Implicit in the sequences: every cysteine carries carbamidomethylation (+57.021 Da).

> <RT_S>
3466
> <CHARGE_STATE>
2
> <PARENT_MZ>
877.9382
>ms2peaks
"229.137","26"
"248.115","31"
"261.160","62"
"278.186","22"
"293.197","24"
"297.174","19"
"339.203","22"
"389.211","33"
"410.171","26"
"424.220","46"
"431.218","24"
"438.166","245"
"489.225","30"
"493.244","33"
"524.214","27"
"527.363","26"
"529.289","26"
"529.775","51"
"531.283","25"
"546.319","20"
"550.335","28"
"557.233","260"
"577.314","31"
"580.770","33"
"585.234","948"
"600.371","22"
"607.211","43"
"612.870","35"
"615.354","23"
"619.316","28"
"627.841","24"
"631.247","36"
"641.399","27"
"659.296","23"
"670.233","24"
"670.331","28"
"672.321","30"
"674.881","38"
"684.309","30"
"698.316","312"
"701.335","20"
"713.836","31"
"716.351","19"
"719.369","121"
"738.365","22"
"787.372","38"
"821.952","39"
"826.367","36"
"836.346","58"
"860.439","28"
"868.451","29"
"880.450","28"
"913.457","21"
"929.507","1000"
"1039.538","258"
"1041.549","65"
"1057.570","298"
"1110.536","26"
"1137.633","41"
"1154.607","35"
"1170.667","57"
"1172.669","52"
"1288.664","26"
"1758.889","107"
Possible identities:
- [-17.0265]-QYYFLQPLTSNIER - 90%
Mods: cyclisation to pyroglutamate on the N-terminus; Calculated mass: 1753.8675 Da; Precursor error: -3.2 ppm; Bond coverage: 6 of 13; From protein: Ferrichrome-iron receptor (BKM63_15575, A0A1J7CN82); Residues: 135-148; Taxon: Flavobacterium johnsoniae; Neutral mass: 1753.862 Da; Order not shown by the fragments: Q1-Y3, P7-L8, T9-S10, N11-R14
Labelled peaks: int. FL at 261.160, int. LQP at 339.203, a3 at 410.171, int. YFL at 424.220, b3 at 438.166, y9^2+ at 529.289, y4 at 531.283, y10-NH3^2+ at 577.314, b4 at 585.234, b5 at 698.316, y6 at 719.369, b6 at 826.367, y8 at 929.507, y9-H2O at 1039.538, y9 at 1057.570, y10 at 1170.667

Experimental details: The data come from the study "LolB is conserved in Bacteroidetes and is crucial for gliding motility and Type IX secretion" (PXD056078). Source species: Flavobacterium johnsoniae. Enzymatic digestion was performed using trypsin. The mass spectrometer used for acquisition was timsTOF Pro.